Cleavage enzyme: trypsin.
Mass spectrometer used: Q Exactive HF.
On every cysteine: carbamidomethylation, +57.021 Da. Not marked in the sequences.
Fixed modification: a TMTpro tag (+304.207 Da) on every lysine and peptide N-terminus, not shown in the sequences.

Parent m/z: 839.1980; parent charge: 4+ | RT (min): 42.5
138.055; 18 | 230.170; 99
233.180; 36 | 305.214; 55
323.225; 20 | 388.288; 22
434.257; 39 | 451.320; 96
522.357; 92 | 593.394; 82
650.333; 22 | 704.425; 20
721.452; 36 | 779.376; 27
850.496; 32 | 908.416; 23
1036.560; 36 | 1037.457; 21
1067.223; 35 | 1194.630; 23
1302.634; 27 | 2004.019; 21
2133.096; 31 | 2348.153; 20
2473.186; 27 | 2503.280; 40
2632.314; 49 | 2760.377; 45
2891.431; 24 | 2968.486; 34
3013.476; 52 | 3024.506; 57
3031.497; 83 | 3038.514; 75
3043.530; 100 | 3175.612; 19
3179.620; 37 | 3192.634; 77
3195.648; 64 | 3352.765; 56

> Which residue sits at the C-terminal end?
The residue is lysine (K).

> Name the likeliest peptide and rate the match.
ESEEEEKKEESAGEEQAAK
Match confidence: confident

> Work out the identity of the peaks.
{"451.320": "y1+", "522.357": "y2+", "593.394": "y3+", "305.214": "cleaved tag", "434.257": "b1+", "1036.560": "y7+", "721.452": "y4+", "850.496": "y5+", "779.376": "b4+", "1194.630": "y9+", "908.416": "b5+", "650.333": "b3+", "1037.457": "b6+", "704.425": "y4-NH3+"}

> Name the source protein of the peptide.
Neurofilament light polypeptide (Nefl, P19527), residues 521 to 539.